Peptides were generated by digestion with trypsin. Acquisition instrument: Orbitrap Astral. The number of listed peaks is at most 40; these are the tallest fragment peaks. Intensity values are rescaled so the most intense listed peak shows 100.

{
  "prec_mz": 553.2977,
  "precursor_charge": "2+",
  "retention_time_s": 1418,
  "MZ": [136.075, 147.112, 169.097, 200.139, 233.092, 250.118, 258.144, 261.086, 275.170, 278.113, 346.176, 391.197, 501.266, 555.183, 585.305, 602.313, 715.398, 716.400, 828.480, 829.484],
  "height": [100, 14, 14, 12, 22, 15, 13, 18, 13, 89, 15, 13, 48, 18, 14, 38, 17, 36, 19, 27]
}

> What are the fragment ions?
147.112: y1
275.170: y2
501.266: y4
602.313: y5
715.398: y6
828.480: y7
278.113: b2
391.197: b3
258.144: y2-17
261.086: b2-17
250.118: a2
136.075: Y immonium

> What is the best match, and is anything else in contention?
YNILTPEQK [0.99]

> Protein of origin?
Periplasmic chaperone Spy (spy, Q8XDZ4), residues 127 to 135.

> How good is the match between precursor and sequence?
Theoretical m/z 553.2980; mass error -0.6 ppm.